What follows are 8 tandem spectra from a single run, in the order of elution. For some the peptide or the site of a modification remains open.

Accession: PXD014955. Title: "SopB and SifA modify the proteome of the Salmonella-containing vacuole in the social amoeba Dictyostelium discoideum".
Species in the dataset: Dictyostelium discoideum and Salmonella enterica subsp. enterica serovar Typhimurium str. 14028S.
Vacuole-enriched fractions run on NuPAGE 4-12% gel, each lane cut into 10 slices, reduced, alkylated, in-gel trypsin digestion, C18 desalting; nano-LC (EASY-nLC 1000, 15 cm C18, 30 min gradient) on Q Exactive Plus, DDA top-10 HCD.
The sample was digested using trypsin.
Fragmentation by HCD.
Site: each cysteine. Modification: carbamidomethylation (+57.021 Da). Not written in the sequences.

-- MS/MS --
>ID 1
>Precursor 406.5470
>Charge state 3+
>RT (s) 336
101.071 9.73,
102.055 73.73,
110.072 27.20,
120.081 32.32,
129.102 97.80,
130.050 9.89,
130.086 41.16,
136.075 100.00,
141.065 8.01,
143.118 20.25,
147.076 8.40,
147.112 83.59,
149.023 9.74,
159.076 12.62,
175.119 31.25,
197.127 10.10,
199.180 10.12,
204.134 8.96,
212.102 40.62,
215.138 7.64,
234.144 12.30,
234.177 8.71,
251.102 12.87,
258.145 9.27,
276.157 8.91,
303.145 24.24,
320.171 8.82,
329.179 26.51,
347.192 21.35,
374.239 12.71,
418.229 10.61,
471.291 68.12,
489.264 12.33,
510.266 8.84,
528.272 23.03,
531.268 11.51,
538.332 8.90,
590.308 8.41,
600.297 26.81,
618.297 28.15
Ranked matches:
1) ERLEAEAAAEK selected as M+1: high
Peak labels:
102.055 → a1
129.102 → y1-H2O
130.086 → y1-NH3
147.112 → y1
258.145 → y2-H2O
276.157 → y2
329.179 → y3-H2O
347.192 → y3
418.229 → y4
489.264 → y5
510.266 → b4-H2O
528.272 → b4
600.297 → y6-H2O
618.297 → y6

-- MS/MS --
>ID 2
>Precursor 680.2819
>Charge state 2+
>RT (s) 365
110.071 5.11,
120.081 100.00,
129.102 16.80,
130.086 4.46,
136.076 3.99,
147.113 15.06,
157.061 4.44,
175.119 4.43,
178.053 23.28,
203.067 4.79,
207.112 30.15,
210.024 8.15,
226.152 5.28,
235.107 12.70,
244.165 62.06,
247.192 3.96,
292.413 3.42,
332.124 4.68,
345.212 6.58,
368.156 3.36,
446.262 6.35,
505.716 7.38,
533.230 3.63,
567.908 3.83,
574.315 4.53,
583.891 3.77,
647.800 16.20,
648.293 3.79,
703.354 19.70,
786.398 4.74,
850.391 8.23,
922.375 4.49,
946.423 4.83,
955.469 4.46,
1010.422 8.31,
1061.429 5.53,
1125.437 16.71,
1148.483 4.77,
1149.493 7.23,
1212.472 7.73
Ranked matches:
1) FSDCM[Oxidation]EQTTPK: very high
Peak labels:
120.081 → imm F
129.102 → y1-H2O
130.086 → y1-NH3
147.113 → y1
203.067 → int SD
207.112 → a2
226.152 → y2-H2O
235.107 → b2
244.165 → y2
332.124 → b3-H2O
345.212 → y3
446.262 → y4
505.716 → y8^2
574.315 → y5
703.354 → y6
786.398 → y7-CH4SO
850.391 → y7
946.423 → y8-CH4SO
1010.422 → y8
1125.437 → y9
1148.483 → y10-CH4SO
1212.472 → y10

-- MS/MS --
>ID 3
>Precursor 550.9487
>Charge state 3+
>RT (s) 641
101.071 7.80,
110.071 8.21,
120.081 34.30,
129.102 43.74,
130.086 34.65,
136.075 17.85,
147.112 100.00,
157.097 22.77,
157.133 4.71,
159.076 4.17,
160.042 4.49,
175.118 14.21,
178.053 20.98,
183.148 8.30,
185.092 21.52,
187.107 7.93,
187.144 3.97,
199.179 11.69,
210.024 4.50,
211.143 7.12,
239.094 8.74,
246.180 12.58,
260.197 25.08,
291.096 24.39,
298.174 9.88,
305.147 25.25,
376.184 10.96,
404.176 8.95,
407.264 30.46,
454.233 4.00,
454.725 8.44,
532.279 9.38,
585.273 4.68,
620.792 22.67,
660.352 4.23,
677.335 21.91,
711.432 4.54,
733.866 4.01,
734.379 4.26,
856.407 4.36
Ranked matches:
1) SPLLAEDQHVS[Formyl]EVAK: very low
Peak labels:
101.071 → imm Q
110.071 → imm H
129.102 → y1-H2O
130.086 → y1-NH3
147.112 → y1
157.097 → a2
183.148 → int PL-CO
185.092 → b2
211.143 → int PL
298.174 → b3
454.233 → y8-H2O^2
454.725 → y8-NH3^2
585.273 → y10^2
620.792 → y11^2
660.352 → y6
677.335 → y12^2

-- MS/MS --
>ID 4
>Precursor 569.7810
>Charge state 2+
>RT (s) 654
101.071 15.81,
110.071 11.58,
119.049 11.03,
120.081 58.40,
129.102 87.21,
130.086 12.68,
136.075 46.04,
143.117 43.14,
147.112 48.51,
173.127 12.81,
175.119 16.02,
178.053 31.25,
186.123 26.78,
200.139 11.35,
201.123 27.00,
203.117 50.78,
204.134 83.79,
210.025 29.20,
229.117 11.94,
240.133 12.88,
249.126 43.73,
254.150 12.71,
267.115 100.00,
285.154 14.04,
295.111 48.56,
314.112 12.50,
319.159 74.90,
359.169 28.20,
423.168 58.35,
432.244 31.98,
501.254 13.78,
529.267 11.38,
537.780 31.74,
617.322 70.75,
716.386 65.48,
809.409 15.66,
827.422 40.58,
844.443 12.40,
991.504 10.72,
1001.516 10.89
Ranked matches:
1) M[Oxidation]FQVGQLN[Deamidated]GK: very high
Peak labels:
101.071 → imm Q
120.081 → imm F
129.102 → y1-H2O
130.086 → y1-NH3
147.112 → y1
186.123 → y2-H2O
201.123 → int LN[Deamidated]-CO
204.134 → y2
229.117 → int LN[Deamidated]
267.115 → a2
285.154 → int QVG
295.111 → b2
319.159 → y3
359.169 → b3-CH4SO
423.168 → b3
432.244 → y4
537.780 → precursor-CH4SO^2
617.322 → y6
716.386 → y7
827.422 → y8-NH3
844.443 → y8
991.504 → y9

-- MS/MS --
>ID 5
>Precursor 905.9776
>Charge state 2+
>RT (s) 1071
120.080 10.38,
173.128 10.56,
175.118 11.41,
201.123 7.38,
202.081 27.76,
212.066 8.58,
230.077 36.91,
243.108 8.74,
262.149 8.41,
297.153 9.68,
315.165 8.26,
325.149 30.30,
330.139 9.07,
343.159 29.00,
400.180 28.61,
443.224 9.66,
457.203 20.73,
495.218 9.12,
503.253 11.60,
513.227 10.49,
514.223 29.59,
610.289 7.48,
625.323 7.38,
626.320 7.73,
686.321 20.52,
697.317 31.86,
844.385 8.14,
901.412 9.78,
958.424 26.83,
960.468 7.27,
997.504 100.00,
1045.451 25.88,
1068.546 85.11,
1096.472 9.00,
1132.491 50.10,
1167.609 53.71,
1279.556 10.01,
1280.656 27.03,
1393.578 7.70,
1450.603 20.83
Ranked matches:
1) SISNQLVAPTISFNYR selected as M+1: high
Peak labels:
120.080 → imm F
173.128 → a2
175.118 → y1
201.123 → b2
297.153 → int ISN-H2O
315.165 → int ISN
330.139 → int SNQ
443.224 → int ISNQ
513.227 → b5-NH3
625.323 → b6-H2O
686.321 → y5
997.504 → y8
1068.546 → y9
1167.609 → y10

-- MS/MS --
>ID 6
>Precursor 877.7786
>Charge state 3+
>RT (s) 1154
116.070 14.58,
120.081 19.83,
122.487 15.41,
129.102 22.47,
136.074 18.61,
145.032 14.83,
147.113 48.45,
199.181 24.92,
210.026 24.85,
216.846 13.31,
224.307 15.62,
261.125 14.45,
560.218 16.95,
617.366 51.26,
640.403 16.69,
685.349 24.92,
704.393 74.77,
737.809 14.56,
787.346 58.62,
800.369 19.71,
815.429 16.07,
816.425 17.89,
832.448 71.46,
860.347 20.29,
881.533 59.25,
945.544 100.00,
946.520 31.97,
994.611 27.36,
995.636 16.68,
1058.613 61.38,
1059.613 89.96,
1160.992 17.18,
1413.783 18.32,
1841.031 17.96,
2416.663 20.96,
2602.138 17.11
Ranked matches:
1) NKDDIVDSEDIDNVIIQSPM[Oxidation]LIK selected as M+1: low
2) NKDDIVDSEDIDN[Deamidated]VIIQSPM[Oxidation]LIK: low
Deamidation and a 13C precursor both add about 1 Da.
Peak labels (first sequence):
129.102 → y1-H2O
147.113 → y1
261.125 → int M[Oxidation]L
617.366 → y5
640.403 → y6-CH4SO
685.349 → b6
704.393 → y6
800.369 → b7
815.429 → y7-NH3
832.448 → y7
881.533 → y8-CH4SO
945.544 → y8
1058.613 → y9
1059.613 → y9 isotope

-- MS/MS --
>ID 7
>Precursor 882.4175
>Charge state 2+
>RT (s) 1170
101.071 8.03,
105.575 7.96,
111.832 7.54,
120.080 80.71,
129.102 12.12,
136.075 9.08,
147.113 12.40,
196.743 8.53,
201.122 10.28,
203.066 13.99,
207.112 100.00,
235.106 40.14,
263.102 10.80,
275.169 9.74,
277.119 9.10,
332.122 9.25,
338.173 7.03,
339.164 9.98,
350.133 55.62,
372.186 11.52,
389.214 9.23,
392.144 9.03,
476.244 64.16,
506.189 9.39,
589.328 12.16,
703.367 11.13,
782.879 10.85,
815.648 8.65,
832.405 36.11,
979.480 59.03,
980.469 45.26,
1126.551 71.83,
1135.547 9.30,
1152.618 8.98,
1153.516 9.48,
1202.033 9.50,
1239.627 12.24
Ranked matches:
1) SFDSSLFFENLSNQK selected as M+1: very high
Peak labels:
101.071 → imm Q
120.080 → imm F
129.102 → y1-H2O
147.113 → y1
201.122 → int SL
203.066 → int DS
207.112 → a2
235.106 → b2
263.102 → int FD
275.169 → y2
277.119 → int FE
332.122 → b3-H2O
350.133 → b3
372.186 → y3-NH3
389.214 → y3
476.244 → y4
506.189 → b5-H2O
589.328 → y5
703.367 → y6
832.405 → y7
979.480 → y8
1126.551 → y9
1239.627 → y10

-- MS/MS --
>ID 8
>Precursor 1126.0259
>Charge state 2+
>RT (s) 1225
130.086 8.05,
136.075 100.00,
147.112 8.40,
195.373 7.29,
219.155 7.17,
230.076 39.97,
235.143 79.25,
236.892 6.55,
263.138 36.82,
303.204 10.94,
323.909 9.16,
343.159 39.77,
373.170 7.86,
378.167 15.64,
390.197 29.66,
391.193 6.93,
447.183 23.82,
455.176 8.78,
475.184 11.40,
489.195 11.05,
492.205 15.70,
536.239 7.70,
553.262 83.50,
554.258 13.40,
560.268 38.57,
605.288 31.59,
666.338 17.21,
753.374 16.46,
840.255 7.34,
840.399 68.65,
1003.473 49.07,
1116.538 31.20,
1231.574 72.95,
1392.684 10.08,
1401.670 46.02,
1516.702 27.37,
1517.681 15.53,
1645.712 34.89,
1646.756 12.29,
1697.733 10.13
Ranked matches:
1) YVDNLEDGIDLYSSIYNEK selected as M+1: very high
Peak labels:
130.086 → y1-NH3
136.075 → imm Y
147.112 → y1
230.076 → int DN
235.143 → a2
263.138 → b2
343.159 → int DNL
373.170 → y3-NH3
378.167 → b3
390.197 → y3
391.193 → int IYN
475.184 → b4-NH3
492.205 → b4
536.239 → y4-NH3
553.262 → y4
605.288 → b5
666.338 → y5
753.374 → y6
840.399 → y7
1003.473 → y8
1116.538 → y9
1231.574 → y10
1401.670 → y12
1516.702 → y13